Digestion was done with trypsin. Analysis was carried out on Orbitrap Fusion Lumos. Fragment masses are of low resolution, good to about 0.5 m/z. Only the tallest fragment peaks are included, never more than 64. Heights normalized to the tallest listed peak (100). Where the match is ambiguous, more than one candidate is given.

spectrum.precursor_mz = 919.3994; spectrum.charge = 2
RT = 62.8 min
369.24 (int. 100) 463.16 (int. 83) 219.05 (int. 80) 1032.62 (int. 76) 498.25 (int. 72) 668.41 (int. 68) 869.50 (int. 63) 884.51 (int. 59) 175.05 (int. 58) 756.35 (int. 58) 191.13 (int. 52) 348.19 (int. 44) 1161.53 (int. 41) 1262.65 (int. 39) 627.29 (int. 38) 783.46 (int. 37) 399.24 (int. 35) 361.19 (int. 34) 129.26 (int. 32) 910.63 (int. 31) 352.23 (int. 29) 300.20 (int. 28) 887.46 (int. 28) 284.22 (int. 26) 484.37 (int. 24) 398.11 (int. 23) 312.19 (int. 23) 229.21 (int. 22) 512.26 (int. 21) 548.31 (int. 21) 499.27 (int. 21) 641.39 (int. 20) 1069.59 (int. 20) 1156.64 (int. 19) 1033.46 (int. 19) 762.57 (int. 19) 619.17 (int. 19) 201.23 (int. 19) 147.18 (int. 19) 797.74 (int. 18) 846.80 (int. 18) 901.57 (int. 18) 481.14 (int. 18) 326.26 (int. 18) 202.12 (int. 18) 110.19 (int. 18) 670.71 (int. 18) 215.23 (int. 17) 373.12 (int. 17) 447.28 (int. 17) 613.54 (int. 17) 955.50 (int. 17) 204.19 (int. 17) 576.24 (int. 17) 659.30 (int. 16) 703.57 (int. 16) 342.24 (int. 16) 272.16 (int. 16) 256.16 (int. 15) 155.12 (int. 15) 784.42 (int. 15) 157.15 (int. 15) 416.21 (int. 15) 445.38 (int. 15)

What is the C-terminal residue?
R, arginine.

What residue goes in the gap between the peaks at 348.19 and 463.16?
That is a gap of 114.97, so it matches aspartate (D) (residue mass 115.03).

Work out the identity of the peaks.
{"y1": 175.05, "y3": 361.19, "y4": 498.25, "y5": 627.29, "y6": 756.35, "y7": 869.50, "y8": 1032.62, "y9": 1161.53, "y10": 1262.65, "b2": 219.05, "b3": 348.19, "b4": 463.16, "b5": 576.24, "y1-18": 157.15, "y4-17": 481.14, "b2-18": 201.23, "b6-18": 659.30, "a2": 191.13, "a5": 548.31, "precursor-18^2+": 910.63, "imm(H)": 110.19, "y4 iso1": 499.27, "y8 iso1": 1033.46}

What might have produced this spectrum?
M(ox)AEDLTEYLEEHGER
Certainty: near certain, 99%

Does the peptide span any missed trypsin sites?
None present.